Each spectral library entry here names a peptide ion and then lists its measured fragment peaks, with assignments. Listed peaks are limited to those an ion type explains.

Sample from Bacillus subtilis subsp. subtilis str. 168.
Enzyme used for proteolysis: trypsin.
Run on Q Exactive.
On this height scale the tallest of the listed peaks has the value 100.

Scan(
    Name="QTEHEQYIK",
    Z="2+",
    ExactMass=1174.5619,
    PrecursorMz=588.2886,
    mzs=np.array([101.072, 102.055, 110.072, 129.102, 130.086, 136.076, 147.113, 202.119, 212.104, 213.087, 230.114, 249.096, 260.197, 267.110, 341.145, 421.173, 423.260, 478.205, 479.191, 515.258, 551.321, 607.249, 608.233, 625.260, 680.362, 735.304, 736.291, 753.319, 817.420, 898.370, 899.357, 916.378, 928.448, 946.460, 1011.445, 1029.473, 1047.511]),
    intensities=np.array([8, 6, 17, 51, 66, 56, 100, 7, 13, 5, 10, 4, 31, 6, 6, 4, 14, 4, 13, 5, 7, 7, 15, 8, 19, 51, 59, 9, 34, 46, 47, 7, 6, 18, 14, 4, 6]),
    assignment=["a1", "immonium E", "immonium H", "y1-H2O", "y1-NH3", "immonium Y", "y1", "a2", "b2-H2O", "b2-NH3", "b2", "internal-EH-H2O", "y2", "internal-EH", "b3-H2O", "internal-EQY", "y3", "b4-H2O", "b4-NH3", "y8-H2O²⁺", "y4", "b5-H2O", "b5-NH3", "b5", "y5", "b6-H2O", "b6-NH3", "b6", "y6", "b7-H2O", "b7-NH3", "b7", "y7-H2O", "y7", "b8-H2O", "b8", "y8"]
)
Probability: 99%

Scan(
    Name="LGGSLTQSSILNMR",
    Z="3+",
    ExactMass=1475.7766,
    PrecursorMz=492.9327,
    mzs=np.array([101.071, 104.053, 143.118, 158.092, 171.113, 173.129, 175.120, 183.113, 197.129, 200.139, 201.124, 202.083, 212.104, 215.139, 228.135, 230.114, 287.172, 289.133, 297.157, 306.161, 315.166, 400.257, 403.177, 420.202, 428.250, 511.289, 533.287, 646.370, 733.406, 820.434, 931.471, 948.487]),
    intensities=np.array([21, 3, 8, 5, 13, 17, 28, 5, 8, 4, 7, 7, 6, 7, 45, 7, 7, 8, 13, 11, 14, 6, 9, 40, 6, 20, 100, 31, 36, 48, 4, 4]),
    assignment=["immonium Q", "immonium M", "a2", "y1-NH3", "b2", "internal-SL-CO", "y1", "internal-SL-H2O", "internal-LT-H2O", "a3", "internal-SL", "internal-GGS", "internal-TQ-H2O", "internal-LT", "b3", "internal-TQ", "a4", "y2-NH3", "b4-H2O", "y2", "b4", "a5", "y3-NH3", "y3", "b5", "b6-H2O", "y4", "y5", "y6", "y7", "y8-NH3", "y8"]
)
Probability: 99%